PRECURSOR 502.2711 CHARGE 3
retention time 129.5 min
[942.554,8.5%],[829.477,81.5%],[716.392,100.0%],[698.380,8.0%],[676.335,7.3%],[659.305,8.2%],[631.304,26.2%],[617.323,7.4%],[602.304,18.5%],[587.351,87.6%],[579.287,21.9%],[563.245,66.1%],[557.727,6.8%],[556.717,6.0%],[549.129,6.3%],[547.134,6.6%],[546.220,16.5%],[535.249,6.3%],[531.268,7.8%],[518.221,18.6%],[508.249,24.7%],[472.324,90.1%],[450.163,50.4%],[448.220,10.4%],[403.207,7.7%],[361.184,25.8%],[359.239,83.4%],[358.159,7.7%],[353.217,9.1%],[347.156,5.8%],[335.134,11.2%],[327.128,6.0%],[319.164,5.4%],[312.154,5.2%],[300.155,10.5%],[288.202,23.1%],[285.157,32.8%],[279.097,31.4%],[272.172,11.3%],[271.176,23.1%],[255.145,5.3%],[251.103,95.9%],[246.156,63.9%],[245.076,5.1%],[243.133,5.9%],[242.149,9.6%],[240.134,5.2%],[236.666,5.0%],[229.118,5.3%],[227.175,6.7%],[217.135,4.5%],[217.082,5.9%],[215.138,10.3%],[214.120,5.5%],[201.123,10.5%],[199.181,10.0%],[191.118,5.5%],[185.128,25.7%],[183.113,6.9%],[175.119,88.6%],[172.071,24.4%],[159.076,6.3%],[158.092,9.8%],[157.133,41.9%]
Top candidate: DYGNLLLEDLAIR
P(correct): 99%
Formula: C67H109N17O22
Monoisotopic mass: 1503.7933 Da
Error: -1.2 ppm
Matched intensity: 77%
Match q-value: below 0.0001
Protein match: Small ribosomal subunit protein uS3 (rpsC, Q5LW56)
Residues whose order the peaks leave open: D1-Y2, G3-N4
Fragment annotation:
int. LA-CO: 157.13
y1-NH3: 158.09
int. GN: 172.07
y1: 175.12
int. LA: 185.13
int. LL-CO: 199.18
int. DL-CO: 201.12
int. LE-CO: 215.14
int. ED-CO: 217.08
int. LL: 227.18
int. DL: 229.12
y4 2+: 236.67
int. LE: 243.13
int. ED: 245.08
a2: 251.10
y2-NH3: 271.18
b2: 279.10
int. GNL: 285.16
y2: 288.20
int. DLA: 300.16
int. YGN: 335.13
int. LED: 358.16
y3: 359.24
int. YGNL: 448.22
b4: 450.16
y4: 472.32
a5: 535.25
b5-NH3: 546.22
b5: 563.25
y5: 587.35
b6-NH3: 659.31
b6: 676.34
y6-H2O: 698.38
y6: 716.39
y7: 829.48
y8: 942.55

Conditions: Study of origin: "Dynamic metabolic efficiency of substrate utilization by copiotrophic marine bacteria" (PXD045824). Species in the dataset: Alteromonas macleodii and Ruegeria pomeroyi DSS-3. Protease: trypsin. Measurements were performed with Orbitrap Fusion as the instrument.